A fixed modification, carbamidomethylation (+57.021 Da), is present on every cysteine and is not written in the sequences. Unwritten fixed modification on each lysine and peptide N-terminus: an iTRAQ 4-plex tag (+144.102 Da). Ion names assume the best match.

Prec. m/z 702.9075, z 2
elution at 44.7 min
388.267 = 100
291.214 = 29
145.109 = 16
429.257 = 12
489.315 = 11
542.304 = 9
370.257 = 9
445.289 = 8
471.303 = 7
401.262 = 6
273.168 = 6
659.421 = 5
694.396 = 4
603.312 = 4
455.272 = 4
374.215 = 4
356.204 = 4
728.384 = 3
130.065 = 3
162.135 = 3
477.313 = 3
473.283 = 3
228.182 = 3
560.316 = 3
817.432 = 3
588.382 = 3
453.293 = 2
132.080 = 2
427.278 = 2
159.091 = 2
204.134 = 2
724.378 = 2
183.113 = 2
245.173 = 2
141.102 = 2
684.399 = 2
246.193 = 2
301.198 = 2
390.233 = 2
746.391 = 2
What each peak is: 291.214 = y1+ +K; 388.267 = y2+ +P; 489.315 = y3+ +T; 588.382 = y4+ +V; 659.421 = y5+ +A; 273.168 = b1+ +Q; 374.215 = b2+ +T; 473.283 = b3+ +V; 560.316 = b4+ +S; 746.391 = b5+ +W; 817.432 = b6+ +A; 370.257 = y2-H2O+; 471.303 = y3-H2O+; 356.204 = b2-H2O+; 455.272 = b3-H2O+; 542.304 = b4-H2O+; 728.384 = b5-H2O+; 245.173 = a1+; 445.289 = a3+; 694.396 = precursor-NH3++; 159.091 = W immonium; 145.109 = intact tag
Rank 1: QTVSWAVTPK (confidence 99%)
PTMs: only the fixed ones | Elemental formula: C59[13C]6H105N15[15N]2O17 | Calculated monoisotopic mass: 1403.8016 Da | Precursor mass error: -0.8 ppm | Intensity explained: 81% | Bonds covered: 9 of 9

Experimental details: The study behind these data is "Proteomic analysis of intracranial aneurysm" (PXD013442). The specimen is from Homo sapiens. Conditions of this sample: material: brain vessel tissue; groups in itraq mix: control and three intracranial aneurysm subgroups (pooled). Digestion was done with trypsin. The instrument in this experiment was LTQ Orbitrap; ions were fragmented by HCD.